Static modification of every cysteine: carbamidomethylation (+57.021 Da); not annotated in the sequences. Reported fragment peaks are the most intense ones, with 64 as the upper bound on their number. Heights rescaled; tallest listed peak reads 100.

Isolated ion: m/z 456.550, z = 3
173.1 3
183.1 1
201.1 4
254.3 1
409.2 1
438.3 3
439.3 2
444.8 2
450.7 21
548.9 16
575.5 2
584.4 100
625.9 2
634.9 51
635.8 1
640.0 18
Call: VTAPMTDKDMMK, probability 90%
Modified residues: none; Elemental formula: C56H98N14O19S3; Intensity explained: 87%; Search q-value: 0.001; Order not fixed by the main ion series: P4-D9, M10-K12
Marked peaks: y3 409.2 | y9²⁺ 548.9 | y10²⁺ 584.4 | y11²⁺ 634.9 | b2 201.1 | y10-H2O²⁺ 575.5 | a2 173.1 | parent-H2O³⁺ 450.7

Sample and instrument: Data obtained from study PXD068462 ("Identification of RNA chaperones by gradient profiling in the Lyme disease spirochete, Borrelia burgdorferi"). The sample analysed here came from Borreliella burgdorferi. Experimental condition: run type: fraction series; strain: B31-5A4; material: cell lysate; medium: BSK-II medium; extract: glycerol gradient 10-40% fraction; fraction: fraction 1. The enzyme used for digestion was trypsin. How were the spectra acquired? On LTQ Orbitrap Velos, using CID. Expect fragment mass errors of up to 0.5 m/z.